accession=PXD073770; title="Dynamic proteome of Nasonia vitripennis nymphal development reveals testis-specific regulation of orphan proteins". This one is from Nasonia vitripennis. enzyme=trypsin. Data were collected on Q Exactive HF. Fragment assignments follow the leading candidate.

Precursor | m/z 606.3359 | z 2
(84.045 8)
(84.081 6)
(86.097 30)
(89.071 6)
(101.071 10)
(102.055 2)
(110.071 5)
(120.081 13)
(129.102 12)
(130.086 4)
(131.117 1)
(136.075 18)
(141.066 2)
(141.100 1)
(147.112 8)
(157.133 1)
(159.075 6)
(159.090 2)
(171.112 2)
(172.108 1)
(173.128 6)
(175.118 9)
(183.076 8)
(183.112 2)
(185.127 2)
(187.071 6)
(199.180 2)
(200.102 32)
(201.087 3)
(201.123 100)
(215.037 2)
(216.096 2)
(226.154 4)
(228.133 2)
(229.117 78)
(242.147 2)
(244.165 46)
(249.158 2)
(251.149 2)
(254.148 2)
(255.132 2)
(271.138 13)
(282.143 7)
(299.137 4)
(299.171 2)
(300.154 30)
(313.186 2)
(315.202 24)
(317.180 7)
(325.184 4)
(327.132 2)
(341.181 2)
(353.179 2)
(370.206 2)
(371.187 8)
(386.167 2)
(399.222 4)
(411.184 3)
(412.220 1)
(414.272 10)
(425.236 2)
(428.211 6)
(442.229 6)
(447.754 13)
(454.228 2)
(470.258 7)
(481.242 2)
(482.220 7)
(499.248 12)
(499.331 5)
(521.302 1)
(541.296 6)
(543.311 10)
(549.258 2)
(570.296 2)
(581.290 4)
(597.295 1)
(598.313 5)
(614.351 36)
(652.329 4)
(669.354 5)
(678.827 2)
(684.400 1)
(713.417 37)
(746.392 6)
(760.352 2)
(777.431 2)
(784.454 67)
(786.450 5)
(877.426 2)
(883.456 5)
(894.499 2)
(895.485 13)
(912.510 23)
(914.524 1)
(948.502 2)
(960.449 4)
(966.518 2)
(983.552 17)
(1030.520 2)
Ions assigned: y1 +K 147.112 | y2 +P 244.165 | y3 +A 315.202 | y4 +V 414.272 | y5 +E 543.311 | y6 +A 614.351 | y7 +V 713.417 | y8 +A 784.454 | y9 +Q 912.510 | y10 +A 983.552 | b2 +DL 229.117 | b3 +A 300.154 | b4 +Q 428.211 | b5 +A 499.248 | b6 +V 598.313 | b7 +A 669.354 | y1-H2O 129.102 | y1-NH3 130.086 | y2-H2O 226.154 | y9-H2O 894.499 | y9-NH3 895.485 | y9-H2O++ 447.754 | y10-NH3 966.518 | b3-H2O 282.143 | b4-NH3 411.184 | b5-H2O 481.242 | b5-NH3 482.220 | b6-NH3 581.290 | b7-NH3 652.329 | a2 201.123 | internal LA-CO 157.133 | internal AV 171.112 | internal AQ-CO 172.108 | internal AE-H2O 183.076 | internal LA 185.127 | internal AQ 200.102 | internal AE 201.087 | internal AVA 242.147 | internal AQA 271.138 | internal QAV 299.171 | internal LAQ 313.186 | internal AQAV 370.206 | internal VAEV 399.222 | immonium E-H2O 84.045 | immonium K-NH3 84.081 | immonium L/I 86.097 | immonium Q 101.071 | immonium E 102.055
Ranking:
1) DLAQAVAEVAPK, 99%
Molecular formula: C53H90N14O18
Error: +1.2 ppm
Intensity explained: 79%
Species: Nasonia vitripennis
Measured neutral mass: 1210.657 Da
Stretches of unproven order: D1-L2